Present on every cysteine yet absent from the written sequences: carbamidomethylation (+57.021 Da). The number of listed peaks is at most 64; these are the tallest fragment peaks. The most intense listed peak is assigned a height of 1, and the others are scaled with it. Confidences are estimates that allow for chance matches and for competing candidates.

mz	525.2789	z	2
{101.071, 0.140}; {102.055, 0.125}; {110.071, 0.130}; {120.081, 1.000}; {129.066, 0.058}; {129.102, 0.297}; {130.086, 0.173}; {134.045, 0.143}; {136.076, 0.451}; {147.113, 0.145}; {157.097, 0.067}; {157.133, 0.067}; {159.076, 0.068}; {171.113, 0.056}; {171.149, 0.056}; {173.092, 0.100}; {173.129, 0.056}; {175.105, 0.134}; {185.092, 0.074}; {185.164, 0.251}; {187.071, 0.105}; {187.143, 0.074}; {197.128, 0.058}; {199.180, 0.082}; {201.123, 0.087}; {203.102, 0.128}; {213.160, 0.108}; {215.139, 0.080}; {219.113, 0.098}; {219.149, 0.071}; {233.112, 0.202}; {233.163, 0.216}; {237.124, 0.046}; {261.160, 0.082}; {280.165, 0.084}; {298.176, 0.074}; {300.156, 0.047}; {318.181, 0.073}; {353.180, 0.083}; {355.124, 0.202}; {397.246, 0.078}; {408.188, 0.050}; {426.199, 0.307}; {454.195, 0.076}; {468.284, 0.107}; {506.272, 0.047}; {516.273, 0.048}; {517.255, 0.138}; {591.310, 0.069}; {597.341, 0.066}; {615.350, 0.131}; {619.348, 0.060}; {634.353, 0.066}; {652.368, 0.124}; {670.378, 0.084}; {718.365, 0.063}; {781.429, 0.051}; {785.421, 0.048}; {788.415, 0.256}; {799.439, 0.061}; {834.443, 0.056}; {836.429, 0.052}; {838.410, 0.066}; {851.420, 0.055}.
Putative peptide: TTPSIVAFVD
Assignment confidence: 0.75
Peak identities:
- 120.081: imm(F)
- 134.045: y1
- 185.092: b2-H2O
- 203.102: b2
- 233.112: y2
- 280.165: int(PSI-H2O)
- 298.176: int(PSI)
- 300.156: b3
- 318.181: int(VAF)
- 397.246: int(PSIV)
- 468.284: int(PSIVA)
- 516.273: precursor-H2O++
- 615.350: int(PSIVAF)
- 652.368: b7-H2O
- 670.378: b7
- 799.439: b8-H2O

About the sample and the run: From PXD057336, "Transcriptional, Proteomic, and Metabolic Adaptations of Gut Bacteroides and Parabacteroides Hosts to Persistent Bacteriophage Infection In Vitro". Proteolysis: trypsin. Peptides were fragmented with HCD and the spectra were recorded on Orbitrap Exploris 480.